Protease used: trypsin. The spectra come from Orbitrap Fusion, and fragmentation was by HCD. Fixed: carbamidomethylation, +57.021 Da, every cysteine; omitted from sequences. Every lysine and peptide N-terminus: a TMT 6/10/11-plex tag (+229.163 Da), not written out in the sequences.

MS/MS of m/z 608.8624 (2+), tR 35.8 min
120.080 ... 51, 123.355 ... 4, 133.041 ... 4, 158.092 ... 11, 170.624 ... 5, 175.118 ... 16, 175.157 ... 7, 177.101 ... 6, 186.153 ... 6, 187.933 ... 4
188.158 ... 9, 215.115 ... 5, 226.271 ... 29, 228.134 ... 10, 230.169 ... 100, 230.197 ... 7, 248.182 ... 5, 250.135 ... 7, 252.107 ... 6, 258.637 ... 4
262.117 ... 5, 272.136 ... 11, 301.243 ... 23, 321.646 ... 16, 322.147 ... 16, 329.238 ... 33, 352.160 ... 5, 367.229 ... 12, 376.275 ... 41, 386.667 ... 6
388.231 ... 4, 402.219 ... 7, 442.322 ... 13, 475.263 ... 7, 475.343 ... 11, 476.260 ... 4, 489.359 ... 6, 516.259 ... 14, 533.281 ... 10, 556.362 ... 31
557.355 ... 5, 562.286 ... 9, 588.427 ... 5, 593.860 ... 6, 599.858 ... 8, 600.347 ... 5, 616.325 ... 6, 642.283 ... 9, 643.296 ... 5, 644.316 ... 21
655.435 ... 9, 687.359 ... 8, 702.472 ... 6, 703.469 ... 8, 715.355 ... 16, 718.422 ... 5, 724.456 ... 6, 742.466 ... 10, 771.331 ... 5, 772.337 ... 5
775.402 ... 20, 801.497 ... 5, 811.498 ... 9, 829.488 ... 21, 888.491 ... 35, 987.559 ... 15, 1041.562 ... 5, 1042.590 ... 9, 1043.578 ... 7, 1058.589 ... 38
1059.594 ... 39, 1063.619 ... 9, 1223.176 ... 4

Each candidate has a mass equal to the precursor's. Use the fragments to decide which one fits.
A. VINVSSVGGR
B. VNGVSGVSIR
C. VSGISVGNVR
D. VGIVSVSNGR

It is A, VINVSSVGGR. Matched b and y ion counts: 13 for A, 4 for B, 6 for C and 4 for D.

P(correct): 0.99
Peak labels: 158.09 (y1-NH3) | 175.12 (y1) | 215.12 (y2-NH3) | 230.17 (cleaved tag) | 272.14 (y3-NH3) | 301.24 (a1) | 329.24 (b1) | 388.23 (y4) | 442.32 (b2) | 475.26 (y5) | 556.36 (b3) | 562.29 (y6) | 599.86 (p-H2O++) | 600.35 (p-NH3++) | 655.44 (b4) | 724.46 (b5-H2O) | 742.47 (b5) | 775.40 (y8) | 801.50 (a6) | 811.50 (b6-H2O) | 829.49 (b6) | 888.49 (y9) | 1042.59 (b9)